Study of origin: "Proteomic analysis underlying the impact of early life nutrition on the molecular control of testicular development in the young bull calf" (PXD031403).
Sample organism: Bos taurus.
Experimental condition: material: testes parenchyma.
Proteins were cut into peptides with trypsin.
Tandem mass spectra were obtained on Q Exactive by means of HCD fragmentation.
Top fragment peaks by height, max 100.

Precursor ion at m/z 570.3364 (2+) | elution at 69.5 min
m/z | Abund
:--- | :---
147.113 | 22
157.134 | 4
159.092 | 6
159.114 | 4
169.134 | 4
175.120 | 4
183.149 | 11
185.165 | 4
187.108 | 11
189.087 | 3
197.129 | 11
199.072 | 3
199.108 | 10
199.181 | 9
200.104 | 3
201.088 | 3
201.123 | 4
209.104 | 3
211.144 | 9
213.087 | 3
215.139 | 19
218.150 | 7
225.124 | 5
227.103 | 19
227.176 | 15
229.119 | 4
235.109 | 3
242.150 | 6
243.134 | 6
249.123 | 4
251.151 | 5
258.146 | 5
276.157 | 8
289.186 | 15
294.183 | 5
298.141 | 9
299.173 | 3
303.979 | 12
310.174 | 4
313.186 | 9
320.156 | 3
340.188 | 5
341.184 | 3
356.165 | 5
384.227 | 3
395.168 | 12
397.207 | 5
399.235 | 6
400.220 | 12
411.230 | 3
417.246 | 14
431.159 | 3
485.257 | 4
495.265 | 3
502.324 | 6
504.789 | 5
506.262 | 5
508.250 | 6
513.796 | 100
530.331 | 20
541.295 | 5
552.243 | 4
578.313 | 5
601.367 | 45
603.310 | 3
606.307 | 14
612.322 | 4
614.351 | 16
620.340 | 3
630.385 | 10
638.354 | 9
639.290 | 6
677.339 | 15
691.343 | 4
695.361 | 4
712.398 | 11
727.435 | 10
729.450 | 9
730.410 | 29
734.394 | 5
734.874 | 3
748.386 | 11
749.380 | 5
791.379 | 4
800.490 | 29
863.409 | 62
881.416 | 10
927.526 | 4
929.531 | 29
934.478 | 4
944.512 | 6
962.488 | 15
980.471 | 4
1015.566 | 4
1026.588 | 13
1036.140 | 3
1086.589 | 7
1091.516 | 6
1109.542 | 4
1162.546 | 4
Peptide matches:
1) LPEAVQLIEK | 99%
Modifications: none | Monoisotopic mass: 1138.6598 Da | Precursor error: -1.3 ppm | Intensity explained: 31% | Bond coverage: 8 of 9 | Protein match: Gamma-soluble NSF attachment protein (NAPG, P81127) | Taxon: Bos taurus
Annotated peaks:
y1: 147.113
a2: 183.149
b2: 211.144
y2-H2O: 258.146
y2: 276.157
PEA internal: 298.141
AVQ internal: 299.173
b3: 340.188
PEAV internal: 397.207
b4: 411.230
y4: 502.324
y9-H2O++: 504.789
y9++: 513.796
b6-H2O: 620.340
y5: 630.385
b6: 638.354
y6: 729.450
y7: 800.490
y8: 929.531
y9: 1026.588